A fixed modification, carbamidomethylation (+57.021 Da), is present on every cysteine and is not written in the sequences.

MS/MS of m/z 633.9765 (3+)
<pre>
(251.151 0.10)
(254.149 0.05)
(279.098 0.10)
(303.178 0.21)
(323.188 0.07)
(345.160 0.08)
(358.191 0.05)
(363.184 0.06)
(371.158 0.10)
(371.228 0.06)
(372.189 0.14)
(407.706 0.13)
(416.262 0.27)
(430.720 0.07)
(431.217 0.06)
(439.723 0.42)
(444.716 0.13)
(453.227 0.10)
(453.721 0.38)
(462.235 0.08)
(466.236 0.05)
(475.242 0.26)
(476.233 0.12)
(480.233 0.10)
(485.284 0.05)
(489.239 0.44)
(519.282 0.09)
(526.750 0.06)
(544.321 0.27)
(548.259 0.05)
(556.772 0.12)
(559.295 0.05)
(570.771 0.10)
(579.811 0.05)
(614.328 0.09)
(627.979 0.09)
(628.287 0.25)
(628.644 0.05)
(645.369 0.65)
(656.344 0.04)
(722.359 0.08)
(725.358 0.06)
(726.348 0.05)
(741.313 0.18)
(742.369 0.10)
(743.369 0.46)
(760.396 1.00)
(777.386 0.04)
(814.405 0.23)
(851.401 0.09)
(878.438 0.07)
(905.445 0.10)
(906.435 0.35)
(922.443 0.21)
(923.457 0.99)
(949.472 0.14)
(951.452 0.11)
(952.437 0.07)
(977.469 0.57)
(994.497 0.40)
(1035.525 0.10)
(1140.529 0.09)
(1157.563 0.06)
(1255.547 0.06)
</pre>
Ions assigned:
* 760.396 = y6
* 923.457 = y7
* 645.369 = y5
* 977.469 = b8
* 743.369 = b6
* 489.239 = b8 2+
* 994.497 = y8
* 453.721 = b7 2+
* 906.435 = b7
* 416.262 = y3
* 544.321 = y4
* 628.287 = b10 2+
* 303.178 = y2
* 372.189 = b6 2+
* 949.472 = a8
* 444.716 = b7-H2O 2+
* 570.771 = b9 2+
* 453.227 = y7-H2O 2+
* 279.098 = internal YD
* 480.233 = b8-H2O 2+
* 905.445 = y7-H2O
* 614.328 = b5
* 627.979 = precursor-H2O 3+
* 1140.529 = b9
* 462.235 = y7 2+
* 323.188 = y5 2+
* 878.438 = a7
* 1157.563 = y9
* 363.184 = b6-H2O 2+
* 725.358 = b6-H2O
* 485.284 = b4
* 726.348 = b6-NH3
Leading candidate: KRAEEEYAYDTQLQR
Posterior probability: 99%
Monoisotopic mass: 1898.9123 Da
Matched intensity: 70%
Bond coverage: 10 of 14
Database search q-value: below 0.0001
Species: Myxococcus xanthus
Order not fixed by the main ion series: K1-E4, Q14-R15

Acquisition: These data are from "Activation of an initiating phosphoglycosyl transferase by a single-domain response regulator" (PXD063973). The specimen is from Myxococcus xanthus DK 1622. Proteolysis: trypsin. Mass spectrometer Orbitrap Exploris 480, fragmentation HCD.